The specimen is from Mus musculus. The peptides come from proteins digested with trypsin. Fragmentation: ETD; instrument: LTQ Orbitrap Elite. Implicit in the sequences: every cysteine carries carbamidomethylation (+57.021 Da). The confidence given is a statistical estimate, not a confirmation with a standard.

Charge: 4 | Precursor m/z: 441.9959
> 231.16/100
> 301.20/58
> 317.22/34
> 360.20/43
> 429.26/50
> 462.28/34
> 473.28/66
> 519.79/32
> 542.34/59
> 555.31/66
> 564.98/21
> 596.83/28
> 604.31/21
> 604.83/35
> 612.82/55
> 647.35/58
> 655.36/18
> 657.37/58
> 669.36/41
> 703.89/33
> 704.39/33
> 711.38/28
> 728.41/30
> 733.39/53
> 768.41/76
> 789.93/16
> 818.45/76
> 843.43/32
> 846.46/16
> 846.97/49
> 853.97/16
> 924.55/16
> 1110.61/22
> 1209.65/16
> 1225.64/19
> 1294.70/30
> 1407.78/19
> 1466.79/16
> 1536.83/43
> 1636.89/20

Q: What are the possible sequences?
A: GREITIVHDADLQIGK (high)

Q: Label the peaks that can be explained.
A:
231.16 c2
301.20 z3
317.22 y3
360.20 c3
429.26 z4
462.28 c8^2
473.28 c4
519.79 c9^2
542.34 z5
555.31 c10^2
596.83 z11^2
612.82 c11^2
647.35 z12^2
657.37 z6
669.36 c12^2
703.89 z13^2
704.39 z13^2+i
728.41 z7
733.39 c13^2
768.41 z14^2
789.93 c14^2
818.45 c15^2
843.43 z8
846.46 z15^2
1294.70 z12+H
1407.78 z13+H
1536.83 z14+H

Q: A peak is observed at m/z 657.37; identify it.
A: You are looking at z6 at m/z 657.37, which corresponds to the last 6 residues (DLQIGK), charge 1+.